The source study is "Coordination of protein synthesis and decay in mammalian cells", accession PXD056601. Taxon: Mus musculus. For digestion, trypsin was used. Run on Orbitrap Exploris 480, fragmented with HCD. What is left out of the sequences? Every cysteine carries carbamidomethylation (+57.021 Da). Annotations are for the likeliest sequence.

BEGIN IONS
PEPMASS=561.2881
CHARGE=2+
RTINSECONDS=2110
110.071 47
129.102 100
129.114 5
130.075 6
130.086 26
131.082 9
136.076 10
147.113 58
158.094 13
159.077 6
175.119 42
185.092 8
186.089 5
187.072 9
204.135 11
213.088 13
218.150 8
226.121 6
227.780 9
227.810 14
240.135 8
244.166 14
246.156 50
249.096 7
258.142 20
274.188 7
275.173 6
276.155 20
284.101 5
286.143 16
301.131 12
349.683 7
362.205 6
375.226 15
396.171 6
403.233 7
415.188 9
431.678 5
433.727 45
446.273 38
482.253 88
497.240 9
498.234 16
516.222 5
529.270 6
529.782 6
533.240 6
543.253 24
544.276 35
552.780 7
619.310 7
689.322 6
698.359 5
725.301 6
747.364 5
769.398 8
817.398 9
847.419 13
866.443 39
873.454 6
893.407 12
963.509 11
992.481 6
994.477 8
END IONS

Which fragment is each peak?
147.113 [y1], 218.150 [y2], 275.173 [y3], 362.205 [y4], 698.359 [y7], 349.683 [y7++], 769.398 [y8], 866.443 [y9], 433.727 [y9++], 963.509 [y10], 482.253 [y10++], 159.077 [b2], 847.419 [b9], 129.102 [y1-H2O], 130.086 [y1-NH3], 258.142 [y3-NH3], 544.276 [y6-NH3], 131.082 [a2], 552.780 [parent-NH3++], 110.071 [imm(H)]

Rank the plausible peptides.
SAPPAHQASGAK (0.99)

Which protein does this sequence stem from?
Sorting nexin (Snx18, Q8C788), residues 200 to 211.

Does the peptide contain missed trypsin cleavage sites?
No site was missed.